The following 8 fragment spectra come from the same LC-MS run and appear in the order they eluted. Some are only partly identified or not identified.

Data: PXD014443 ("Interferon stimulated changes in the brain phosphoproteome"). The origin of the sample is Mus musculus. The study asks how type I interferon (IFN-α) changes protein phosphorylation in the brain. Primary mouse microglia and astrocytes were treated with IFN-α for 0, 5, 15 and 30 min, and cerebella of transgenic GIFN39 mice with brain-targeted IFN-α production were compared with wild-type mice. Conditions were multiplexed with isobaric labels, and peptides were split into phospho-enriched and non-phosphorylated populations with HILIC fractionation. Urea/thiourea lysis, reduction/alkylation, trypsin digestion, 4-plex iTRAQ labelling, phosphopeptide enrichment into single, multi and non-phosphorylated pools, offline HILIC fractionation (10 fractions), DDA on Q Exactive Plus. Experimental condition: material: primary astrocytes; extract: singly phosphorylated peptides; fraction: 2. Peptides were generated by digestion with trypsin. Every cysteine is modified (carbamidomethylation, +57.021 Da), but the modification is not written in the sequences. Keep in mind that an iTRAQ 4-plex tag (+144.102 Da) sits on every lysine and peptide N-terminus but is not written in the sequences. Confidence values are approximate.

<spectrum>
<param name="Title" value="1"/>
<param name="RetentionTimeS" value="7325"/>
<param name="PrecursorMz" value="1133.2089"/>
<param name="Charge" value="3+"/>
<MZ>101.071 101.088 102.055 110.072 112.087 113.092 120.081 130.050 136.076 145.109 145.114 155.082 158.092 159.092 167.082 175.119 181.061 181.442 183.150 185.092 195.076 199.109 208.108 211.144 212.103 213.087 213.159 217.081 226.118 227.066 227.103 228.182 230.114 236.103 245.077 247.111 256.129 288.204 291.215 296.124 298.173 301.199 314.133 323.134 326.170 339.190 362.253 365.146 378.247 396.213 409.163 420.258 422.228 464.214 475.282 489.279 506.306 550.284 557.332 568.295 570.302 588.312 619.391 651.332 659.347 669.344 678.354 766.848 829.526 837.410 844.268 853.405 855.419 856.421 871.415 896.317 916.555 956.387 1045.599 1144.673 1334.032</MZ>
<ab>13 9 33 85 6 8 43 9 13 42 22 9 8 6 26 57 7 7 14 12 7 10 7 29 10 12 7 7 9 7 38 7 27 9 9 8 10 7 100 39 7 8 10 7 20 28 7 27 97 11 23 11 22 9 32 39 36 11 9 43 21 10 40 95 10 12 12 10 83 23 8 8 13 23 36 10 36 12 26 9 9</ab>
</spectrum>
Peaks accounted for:
y1	291.215
y2	378.247
y3	506.306
y4	619.391
y6	829.526
y7	916.555
y8	1045.599
y9	1144.673
b2	339.190
b4	568.295
b5	669.344
b6	855.419
y3-17	489.279
b3-18	422.228
b4-18	550.284
b5-18	651.332
b5-18^2	326.170
b6-18	837.410
SP-18 internal	167.082
PL-28 internal	183.150
SP internal	185.092
PE-28 internal	199.109
PL internal	211.144
TQ-18 internal	212.103
PD internal	213.087
DT internal	217.081
PE internal	227.103
TQ internal	230.114
VM[Oxidation] internal	247.111
PDT-18 internal	296.124
SPL internal	298.173
PDT internal	314.133
imm. Q	101.071
imm. E	102.055
imm. H	110.072
imm. W	159.092
whole tag	145.109
b6+i	856.421
Likeliest peptide: GHTQTWPDTSS[Phospho]PEVM[Oxidation]QTQVESPLLQSK via the M+2 peak - 0.55 / GHTQTWPDTS[Phospho]SPEVM[Oxidation]QTQVESPLLQSK via the M+2 peak - 0.15 / GHTQTWPDT[Phospho]SSPEVM[Oxidation]QTQVESPLLQSK via the M+2 peak - 0.10 / GHTQTWPDTSSPEVM[Oxidation]QT[Phospho]QVESPLLQSK via the M+2 peak - 0.05

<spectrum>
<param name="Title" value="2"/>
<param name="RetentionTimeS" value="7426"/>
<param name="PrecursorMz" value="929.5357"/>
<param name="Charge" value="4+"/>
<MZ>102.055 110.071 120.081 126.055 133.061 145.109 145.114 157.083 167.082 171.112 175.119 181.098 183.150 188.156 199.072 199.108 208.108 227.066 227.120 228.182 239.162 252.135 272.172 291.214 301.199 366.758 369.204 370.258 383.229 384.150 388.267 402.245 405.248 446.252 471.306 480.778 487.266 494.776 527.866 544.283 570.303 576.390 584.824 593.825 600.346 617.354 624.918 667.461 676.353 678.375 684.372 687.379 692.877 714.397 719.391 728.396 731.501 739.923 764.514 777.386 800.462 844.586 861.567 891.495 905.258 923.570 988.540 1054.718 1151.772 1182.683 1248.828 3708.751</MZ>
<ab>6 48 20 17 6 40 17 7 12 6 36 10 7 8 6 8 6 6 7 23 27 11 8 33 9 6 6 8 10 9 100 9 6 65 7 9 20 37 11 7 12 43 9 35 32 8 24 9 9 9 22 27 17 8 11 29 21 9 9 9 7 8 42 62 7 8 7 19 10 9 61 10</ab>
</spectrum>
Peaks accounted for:
y1	291.214
y2	388.267
y4	731.501
y5	844.586
y7	1054.718
y7^2	527.866
y8	1151.772
y8^2	576.390
y9	1248.828
y9^2	624.918
b12^2	777.386
y2-18	370.258
b6-98	891.495
b6-98^2	446.252
b7-98	988.540
b7-98^2	494.776
b9-98^2	593.825
b11-98^2	692.877
b12-98^2	728.396
PT-28 internal	171.112
PT-18 internal	181.098
PT internal	199.108
PTAL internal	383.229
KE internal	402.245
PPPL internal	405.248
PTK internal	471.306
PTKE internal	600.346
PLLAK internal	667.461
PPLLAK internal	764.514
imm. E	102.055
whole tag	145.109
Likeliest peptide: AYGNKS[Phospho]PPTPTALLSPTKEPPPLLAKPK via the M+1 peak - 0.90
PTMs: phosphorylation on S6
Molecular formula: C155[13C]15H282N38[15N]5O46P
Intensity explained: 58%
Stretches of unproven order: A1-A12, L13-E19, P22-L23, A25-K26

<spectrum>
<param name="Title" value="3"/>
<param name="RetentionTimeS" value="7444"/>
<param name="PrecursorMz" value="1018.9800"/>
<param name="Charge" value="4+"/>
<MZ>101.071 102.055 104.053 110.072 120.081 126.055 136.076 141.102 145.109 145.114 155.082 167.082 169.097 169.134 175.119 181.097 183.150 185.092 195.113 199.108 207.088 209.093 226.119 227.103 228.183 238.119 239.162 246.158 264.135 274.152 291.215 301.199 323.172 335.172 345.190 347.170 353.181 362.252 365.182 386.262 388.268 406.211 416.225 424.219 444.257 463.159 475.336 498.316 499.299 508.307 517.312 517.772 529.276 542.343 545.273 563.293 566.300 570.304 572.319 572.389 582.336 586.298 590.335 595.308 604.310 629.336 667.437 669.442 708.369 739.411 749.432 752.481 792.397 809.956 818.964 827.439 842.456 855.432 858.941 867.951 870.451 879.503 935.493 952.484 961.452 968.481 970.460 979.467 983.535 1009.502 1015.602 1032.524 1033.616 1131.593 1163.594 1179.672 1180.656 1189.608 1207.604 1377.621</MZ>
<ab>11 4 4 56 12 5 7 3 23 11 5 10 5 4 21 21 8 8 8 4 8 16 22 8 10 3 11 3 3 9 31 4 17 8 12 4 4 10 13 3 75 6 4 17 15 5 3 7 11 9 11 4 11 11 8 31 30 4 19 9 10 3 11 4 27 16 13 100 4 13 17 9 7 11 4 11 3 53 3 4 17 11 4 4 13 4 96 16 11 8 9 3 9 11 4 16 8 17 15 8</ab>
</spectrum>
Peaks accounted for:
y1	291.215
y2	388.268
y9	1179.672
y9^2	590.335
b1	274.152
b2	345.190
b4	529.276
b6	739.411
b7	870.451
b8	983.535
y3-18	498.316
y3-17	499.299
b10-98	1189.608
b10-98^2	595.308
a1	246.158
a7	842.456
PPQ internal	323.172
APSP internal	353.181
imm. Q	101.071
imm. E	102.055
imm. M	104.053
imm. H	110.072
imm. F	120.081
whole tag	145.109
Likeliest peptide: EAPSPLMIHS[Phospho]PQM[Oxidation]PQFQSLTHQS[Phospho]PPQQNVQPK via the M+1 peak - 0.55 / EAPSPLMIHS[Phospho]PQM[Oxidation]PQFQS[Phospho]LTHQSPPQQNVQPK via the M+1 peak - 0.15 / EAPSPLMIHS[Phospho]PQM[Oxidation]PQFQSLT[Phospho]HQSPPQQNVQPK via the M+1 peak - 0.10 / other - 0.20

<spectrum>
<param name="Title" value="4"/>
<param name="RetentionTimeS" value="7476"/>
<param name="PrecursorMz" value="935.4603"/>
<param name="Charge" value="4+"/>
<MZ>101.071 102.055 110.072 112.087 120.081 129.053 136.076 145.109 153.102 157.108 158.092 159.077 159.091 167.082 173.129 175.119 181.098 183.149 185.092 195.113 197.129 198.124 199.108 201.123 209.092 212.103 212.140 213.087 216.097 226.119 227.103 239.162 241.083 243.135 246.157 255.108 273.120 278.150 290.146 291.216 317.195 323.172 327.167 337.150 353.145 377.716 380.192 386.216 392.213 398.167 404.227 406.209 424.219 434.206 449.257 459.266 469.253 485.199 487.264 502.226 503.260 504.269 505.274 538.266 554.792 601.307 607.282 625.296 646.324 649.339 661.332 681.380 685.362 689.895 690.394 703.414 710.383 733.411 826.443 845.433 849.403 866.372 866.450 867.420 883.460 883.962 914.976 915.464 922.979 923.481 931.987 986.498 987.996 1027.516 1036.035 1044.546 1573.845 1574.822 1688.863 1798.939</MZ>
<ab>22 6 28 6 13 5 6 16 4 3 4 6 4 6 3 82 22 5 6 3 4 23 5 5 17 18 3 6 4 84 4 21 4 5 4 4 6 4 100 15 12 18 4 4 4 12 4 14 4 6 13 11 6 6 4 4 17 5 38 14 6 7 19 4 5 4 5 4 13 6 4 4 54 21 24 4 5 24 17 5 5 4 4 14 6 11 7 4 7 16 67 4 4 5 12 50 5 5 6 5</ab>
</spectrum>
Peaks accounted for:
y1	175.119
y2	290.146
y4	502.226
y12^2	689.895
y13^2	733.411
y15^2	826.443
y16^2	883.460
y17^2	931.987
y19^2	1044.546
b1	246.157
b2	317.195
b3	404.227
b4	505.274
y1-18	157.108
y1-17	158.092
y2-17	273.120
y4-17	485.199
y12-17^2	681.380
y17-18^2	922.979
y17-17^2	923.481
y19-17^2	1036.035
b4-18	487.264
b6-98	685.362
AS internal	159.077
SP-18 internal	167.082
SL-28 internal	173.129
TP-18 internal	181.098
SP internal	185.092
PP internal	195.113
PQ-28 internal	198.124
TP internal	199.108
SL internal	201.123
EP-18 internal	209.092
PN internal	212.103
PD internal	213.087
TGG internal	216.097
PQ internal	226.119
EP internal	227.103
LE internal	243.135
PPQ internal	323.172
PQT internal	327.167
PNGE internal	398.167
PPQT internal	424.219
PPQTGG internal	538.266
imm. Q	101.071
imm. E	102.055
imm. R-17	112.087
whole tag	145.109
y12^2+i	690.394
y16^2+i	883.962
Likeliest peptide: TASTPT[Phospho]PPQTGGSLEPQPNGESPQVAVIIRPDDR via the M+2 peak - 0.85 / other - 0.15
PTMs: phosphorylation on T6
Molecular formula: C153[13C]3H255N45[15N]O58P
Intensity explained: 73%
Stretches of unproven order: P5-E15, P16-Q17, G20-E21, P23-R30, P31-D32

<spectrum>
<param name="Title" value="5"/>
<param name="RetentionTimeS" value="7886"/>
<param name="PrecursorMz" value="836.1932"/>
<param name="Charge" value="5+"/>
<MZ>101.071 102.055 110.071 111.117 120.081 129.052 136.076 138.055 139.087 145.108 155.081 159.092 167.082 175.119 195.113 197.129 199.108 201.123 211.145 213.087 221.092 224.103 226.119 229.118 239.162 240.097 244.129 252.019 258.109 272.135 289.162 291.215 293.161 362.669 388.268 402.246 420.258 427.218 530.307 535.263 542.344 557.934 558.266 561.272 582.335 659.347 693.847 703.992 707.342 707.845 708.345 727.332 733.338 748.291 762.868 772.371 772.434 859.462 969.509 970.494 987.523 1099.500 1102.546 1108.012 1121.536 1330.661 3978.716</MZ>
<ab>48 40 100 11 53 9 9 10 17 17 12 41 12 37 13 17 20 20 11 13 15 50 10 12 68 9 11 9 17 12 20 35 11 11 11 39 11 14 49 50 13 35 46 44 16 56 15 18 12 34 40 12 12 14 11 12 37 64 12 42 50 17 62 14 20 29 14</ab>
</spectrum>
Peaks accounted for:
y1	175.119
y2	289.162
y3	402.246
y4	530.307
y5	659.347
y6	772.434
y7	859.462
y8	987.523
y9	1102.546
y11	1330.661
b3	535.263
b8	1121.536
b8^2	561.272
b11^2	707.845
b13^3	557.934
y2-17	272.135
y8-18	969.509
y8-17	970.494
b12-18^2	762.868
PG internal	155.081
PT internal	199.108
VT internal	201.123
LD internal	229.118
QE-18 internal	240.097
QE internal	258.109
PTLD internal	427.218
imm. Q	101.071
imm. E	102.055
imm. H	110.071
imm. F	120.081
whole tag	145.108
b13^3+i	558.266
b11^2+i	708.345
Likeliest peptide: FQDDRVTN[Deamidated]GVHQEPNT[Phospho]GSSPGSPTLDIDQSIEQLNR - 0.90
PTMs: deamidation on N8 and phosphorylation on T16
Molecular formula: C168[13C]3H271N51[15N]O68P
Intensity explained: 67%
Stretches of unproven order: F1-D3, D4-N8, G9-H11, Q12-E13, P14-L25, D26-I27

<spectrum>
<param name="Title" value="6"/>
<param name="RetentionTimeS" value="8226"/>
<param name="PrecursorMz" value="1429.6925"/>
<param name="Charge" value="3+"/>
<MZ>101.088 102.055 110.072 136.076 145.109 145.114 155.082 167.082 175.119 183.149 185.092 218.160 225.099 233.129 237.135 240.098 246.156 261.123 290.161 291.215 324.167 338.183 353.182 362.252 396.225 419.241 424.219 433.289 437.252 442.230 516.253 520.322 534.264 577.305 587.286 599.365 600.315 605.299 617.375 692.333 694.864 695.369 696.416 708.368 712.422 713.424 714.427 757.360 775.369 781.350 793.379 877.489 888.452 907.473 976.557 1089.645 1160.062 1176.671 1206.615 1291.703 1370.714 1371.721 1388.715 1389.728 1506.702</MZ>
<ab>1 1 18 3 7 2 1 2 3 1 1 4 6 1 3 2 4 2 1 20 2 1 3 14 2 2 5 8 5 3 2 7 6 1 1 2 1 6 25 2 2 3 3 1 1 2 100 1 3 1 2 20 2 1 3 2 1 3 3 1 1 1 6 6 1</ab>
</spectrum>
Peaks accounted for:
y1	291.215
y2	362.252
y3	433.289
y4	520.322
y5	617.375
y6	714.427
y7	877.489
y8	976.557
y9	1089.645
y10	1176.671
b1	246.156
b4	534.264
b5	605.299
b6	692.333
b7	793.379
b11	1206.615
y5-18	599.365
y6-18	696.416
b4-18	516.253
b5-18	587.286
b7-18	775.369
b8-18	888.452
b13-98	1388.715
b13-98^2	694.864
a1	218.160
a5	577.305
PS-18 internal	167.082
PS internal	185.092
HS internal	225.099
YP-28 internal	233.129
VH internal	237.135
YP internal	261.123
VHS internal	324.167
HSL internal	338.183
PPSA internal	353.182
PPSAA internal	424.219
VHSL internal	437.252
imm. E	102.055
imm. H	110.072
imm. Y	136.076
whole tag	145.109
b13-98^2+i	695.369
b13-98+i	1389.728
Likeliest peptide: TSSNASTISGRLS[Phospho]PIMTEQDDLGDGDVHSLVYPPSAAK via the M+2 peak - 0.50 / TSSNASTISGRLS[Phospho]PIMTEQ[Deamidated]DDLGDGDVHSLVYPPSAAK via the M+1 peak - 0.35 / other - 0.15

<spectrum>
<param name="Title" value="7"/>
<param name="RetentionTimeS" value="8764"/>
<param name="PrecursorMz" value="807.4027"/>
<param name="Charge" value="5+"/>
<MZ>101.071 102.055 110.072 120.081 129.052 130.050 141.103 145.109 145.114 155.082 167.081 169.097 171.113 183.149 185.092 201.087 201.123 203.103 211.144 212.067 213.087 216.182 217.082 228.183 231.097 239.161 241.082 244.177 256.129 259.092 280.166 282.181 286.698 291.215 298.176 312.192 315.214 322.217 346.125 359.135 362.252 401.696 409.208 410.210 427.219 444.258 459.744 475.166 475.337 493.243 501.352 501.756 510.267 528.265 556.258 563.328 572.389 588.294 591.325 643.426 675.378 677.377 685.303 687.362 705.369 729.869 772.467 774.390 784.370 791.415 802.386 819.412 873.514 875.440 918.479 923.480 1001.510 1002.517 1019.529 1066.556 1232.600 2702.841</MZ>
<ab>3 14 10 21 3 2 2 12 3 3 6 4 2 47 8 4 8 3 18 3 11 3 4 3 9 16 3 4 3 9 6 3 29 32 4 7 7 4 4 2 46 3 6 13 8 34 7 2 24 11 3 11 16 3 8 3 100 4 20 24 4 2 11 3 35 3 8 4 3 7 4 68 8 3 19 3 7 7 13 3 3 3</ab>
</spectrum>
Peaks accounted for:
y1	291.215
y2	362.252
y3	475.337
y4	572.389
y4^2	286.698
y5	643.426
y5^2	322.217
y6	772.467
y7	873.514
b1	244.177
b2	315.214
b3	444.258
b4	591.325
b5	705.369
b6	819.412
b7	918.479
b8	1019.529
y18-98^2	1066.556
b5-18	687.362
b6-17	802.386
b8-18	1001.510
a1	216.182
a4	563.328
a5	677.377
a6	791.415
AP-28 internal	141.103
PS-18 internal	167.081
AP internal	169.097
PL-28 internal	183.149
PS internal	185.092
AE internal	201.087
VT internal	201.123
ET-28 internal	203.103
PL internal	211.144
ET-18 internal	213.087
SE internal	217.082
ET internal	231.097
EE-18 internal	241.082
PSA internal	256.129
EE internal	259.092
VTP-18 internal	280.166
APL internal	282.181
VTP internal	298.176
TPL internal	312.192
SEE internal	346.125
PLSE internal	427.219
SEEE internal	475.166
PLSEE internal	556.258
PLSEEE internal	685.303
imm. E	102.055
imm. F	120.081
whole tag	145.109
b8-18+i	1002.517
Likeliest peptide: VAEFNNVTPLSEEEVTSVKDMS[Phospho]PSAETEAPLAK via the M+1 peak - 0.60 / VAEFNNVTPLSEEEVTSVKDMSPS[Phospho]AETEAPLAK via the M+1 peak - 0.15 / VAEFNNVTPLSEEEVTS[Phospho]VKDMSPSAETEAPLAK via the M+1 peak - 0.10 / VAEFNNVTPLSEEEVT[Phospho]SVKDMSPSAETEAPLAK via the M+1 peak - 0.05

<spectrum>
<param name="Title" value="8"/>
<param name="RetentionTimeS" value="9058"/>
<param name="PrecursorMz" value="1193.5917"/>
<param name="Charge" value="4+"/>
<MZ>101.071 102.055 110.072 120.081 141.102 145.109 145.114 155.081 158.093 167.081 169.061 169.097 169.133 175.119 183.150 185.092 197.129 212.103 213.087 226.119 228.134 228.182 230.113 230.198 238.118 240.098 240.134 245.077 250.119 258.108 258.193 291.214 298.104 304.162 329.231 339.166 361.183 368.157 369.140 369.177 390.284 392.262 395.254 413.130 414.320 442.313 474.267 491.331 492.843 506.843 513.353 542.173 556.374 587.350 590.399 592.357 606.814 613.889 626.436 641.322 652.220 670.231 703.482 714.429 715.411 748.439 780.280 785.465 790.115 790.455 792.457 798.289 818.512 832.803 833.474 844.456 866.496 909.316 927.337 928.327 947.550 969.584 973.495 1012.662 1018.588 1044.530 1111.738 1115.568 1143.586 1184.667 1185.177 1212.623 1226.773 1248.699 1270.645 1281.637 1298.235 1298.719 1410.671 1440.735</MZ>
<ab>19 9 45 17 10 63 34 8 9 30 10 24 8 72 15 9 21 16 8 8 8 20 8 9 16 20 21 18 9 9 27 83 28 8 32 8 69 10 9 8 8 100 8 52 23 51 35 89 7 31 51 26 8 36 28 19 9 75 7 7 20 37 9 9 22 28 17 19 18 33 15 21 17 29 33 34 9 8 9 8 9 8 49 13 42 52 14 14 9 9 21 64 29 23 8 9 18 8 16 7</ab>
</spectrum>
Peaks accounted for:
y1	175.119
y2	304.162
y3	361.183
y4	474.267
y5	587.350
y6	715.411
y7	844.456
y8	973.495
y9	1044.530
y10	1115.568
y11	1212.623
y11^2	606.814
b1	258.193
b2	329.231
b3	442.313
b4	513.353
b5	626.436
b7^2	506.843
b8	1111.738
b8^2	556.374
b9	1226.773
b9^2	613.889
b12^2	748.439
b19^2	1184.667
b19^3	790.115
b20^2	1248.699
b20^3	832.803
b21^2	1298.235
y1-17	158.093
y12-98	1281.637
y12-98^2	641.322
y13-98	1410.671
a1	230.198
a3	414.320
PA-28 internal	141.102
GP internal	155.081
PA internal	169.097
PD-28 internal	185.092
PD internal	213.087
LN internal	228.134
EQ-28 internal	230.113
EQ-18 internal	240.098
PAA internal	240.134
EQ internal	258.108
VDGP internal	369.177
imm. Q	101.071
imm. E	102.055
whole tag	145.109
b19^3+i	790.455
b19^2+i	1185.177
Likeliest peptide: IALALNKVDGPDVALKDSDQVAQS[Phospho]DGEES[Phospho]PAAEEQLLGER via the M+1 peak - 0.95
PTMs: phosphorylation on S24 and phosphorylation on S29
Molecular formula: C188[13C]9H327N52[15N]3O77P2
Intensity explained: 54%
Stretches of unproven order: N6-K7, G10-D12, V13-D19, A22-S29